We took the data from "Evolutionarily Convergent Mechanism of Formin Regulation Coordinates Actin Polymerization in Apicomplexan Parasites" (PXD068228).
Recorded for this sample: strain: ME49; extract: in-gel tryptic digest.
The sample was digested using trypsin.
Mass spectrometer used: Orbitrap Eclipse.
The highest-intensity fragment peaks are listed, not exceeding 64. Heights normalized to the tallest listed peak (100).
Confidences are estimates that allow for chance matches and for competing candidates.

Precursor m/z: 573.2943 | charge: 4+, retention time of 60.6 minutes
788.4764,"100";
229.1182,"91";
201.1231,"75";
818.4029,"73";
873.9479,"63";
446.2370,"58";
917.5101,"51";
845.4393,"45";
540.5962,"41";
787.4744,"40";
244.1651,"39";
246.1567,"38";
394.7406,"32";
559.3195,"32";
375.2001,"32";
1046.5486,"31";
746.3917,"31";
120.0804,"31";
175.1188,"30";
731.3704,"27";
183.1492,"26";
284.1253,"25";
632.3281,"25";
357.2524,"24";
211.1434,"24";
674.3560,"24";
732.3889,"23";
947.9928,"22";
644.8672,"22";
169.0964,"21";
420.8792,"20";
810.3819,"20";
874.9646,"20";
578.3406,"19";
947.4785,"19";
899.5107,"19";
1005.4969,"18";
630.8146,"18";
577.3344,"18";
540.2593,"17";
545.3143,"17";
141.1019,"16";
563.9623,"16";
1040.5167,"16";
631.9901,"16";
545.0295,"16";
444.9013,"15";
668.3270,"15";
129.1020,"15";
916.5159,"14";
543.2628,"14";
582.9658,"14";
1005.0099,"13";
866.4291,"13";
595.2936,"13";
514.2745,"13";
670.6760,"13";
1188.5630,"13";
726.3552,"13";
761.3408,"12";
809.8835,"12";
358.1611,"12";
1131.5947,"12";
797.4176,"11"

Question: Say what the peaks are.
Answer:
y1	175.12
y2	246.16
y3	375.20
y4	446.24
y5	559.32
y6	674.36
y7	731.37
y8	818.40
y14^2+	732.39
y16^2+	845.44
y16^3+	563.96
y17^2+	873.95
y17^3+	582.97
y18^2+	947.48
y18^3+	631.99
y19^2+	1005.01
y20^2+	1040.52
y21^3+	726.36
y21^4+	545.03
b2	211.14
b17^2+	866.43
a2	183.15
int PAD	284.13
imm F	120.08
y18^3+ iso1	632.33

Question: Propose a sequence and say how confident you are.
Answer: LPADFGPEVRPHGVSGDLAEAR [99%]
Likely also present: VEEPIGYLPK, 2+, precursor 572.82. Ions: b2 229.12, y2 244.17, y3 357.25, b3 358.16, y5 577.33, y7 787.47, y8 916.52